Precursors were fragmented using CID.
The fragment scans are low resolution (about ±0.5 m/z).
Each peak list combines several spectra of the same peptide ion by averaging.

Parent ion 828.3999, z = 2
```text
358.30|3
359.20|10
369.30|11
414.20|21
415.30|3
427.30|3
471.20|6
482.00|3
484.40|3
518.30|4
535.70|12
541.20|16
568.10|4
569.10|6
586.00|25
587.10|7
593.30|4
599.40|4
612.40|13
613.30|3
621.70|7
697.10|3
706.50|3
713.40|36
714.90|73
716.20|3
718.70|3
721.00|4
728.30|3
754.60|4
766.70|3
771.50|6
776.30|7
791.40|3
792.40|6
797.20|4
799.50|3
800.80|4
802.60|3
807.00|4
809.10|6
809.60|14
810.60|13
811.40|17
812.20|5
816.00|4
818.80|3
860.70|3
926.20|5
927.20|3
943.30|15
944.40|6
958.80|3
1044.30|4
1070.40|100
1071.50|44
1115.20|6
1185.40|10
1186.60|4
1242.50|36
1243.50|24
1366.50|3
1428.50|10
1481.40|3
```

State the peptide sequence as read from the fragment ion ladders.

A neutral mass of 1654.785 Da follows from the precursor at m/z 828.3999 with charge 2+.

y-ion series, C-terminus onward, starting at 19.018 (water plus a proton):
y(n) 427.30: +408.28 = a gap that this step does not resolve
y(n) 541.20: +113.90 = tentatively N, or G + G
y(n) 612.40: +71.20 = A
y(n) 713.40: +101.00 = T
y(n) 1070.40: +357.00 = a gap that this step does not resolve
y(n) 1185.40: +115.00 = D
y(n) 1242.50: +57.10 = G
y(n) 1428.50: +186.00 = W
From the last y ion to the whole peptide (MH+): 227.29 = a gap (could be A + R, or K/Q + V, or L/I + N, in either order)

The b ladder begins at 1.007 (a proton) and is read from the N-terminus:
b(n) 414.20: +413.19 = a gap that this step does not resolve
b(n) 471.20: +57.00 = G
b(n) 586.00: +114.80 = D
b(n) 943.30: +357.30 = a gap that this step does not resolve
b(n) 1044.30: +101.00 = T
b(n) 1366.50: +322.20 = a gap that this step does not resolve
b(n) 1481.40: +114.90 = D
What is left from the last b ion to MH+ less water: 156.38 = R

b 1366.50 plus y 427.30 differs from the neutral mass plus two protons by 137.00 = H

What the steps support is {227.29}WGD{357.30}TA{113.90}HDR; they leave the rest open.

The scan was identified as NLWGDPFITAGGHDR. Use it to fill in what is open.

227.29: NL, 227.127 by calculation
357.30: PFI, 357.205 by calculation
113.90: GG, 114.043 by calculation
Whole peptide: calculated 1654.785 Da, measured 1654.785.

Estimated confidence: 99%
Annotation:
| m/z | ion |
|---|---|
| 1070.40 | y_10 |
| 714.90 | y_13++ |
| 1071.50 | y_10 13C |
| 1242.50 | y_12 |
| 713.40 | y_7 |
| 586.00 | b_5 |
| 1243.50 | y_12 13C |
| 414.20 | b_3 |
| 541.20 | y_5 |
| 943.30 | b_8 |
| 612.40 | y_6 |
| 535.70 | y_10++ |
| 1428.50 | y_13 |
| 1185.40 | y_11 |
| 587.10 | b_5 13C |
| 621.70 | y_12++ |
| 944.40 | b_8 13C |
| 569.10 | b_5-NH3 |
| 771.50 | y_14++ |
| 471.20 | b_4 |
| 926.20 | b_8-NH3 |
| 1044.30 | b_9 |
| 1186.60 | y_11 13C |
| 568.10 | b_5-H2O |
| 593.30 | y_11++ |
| 415.30 | b_3 13C |
| 927.20 | b_8-NH3 13C |
| 1481.40 | b_14 |
| 613.30 | y_6 13C |
| 1366.50 | b_13 |
| 427.30 | y_3 |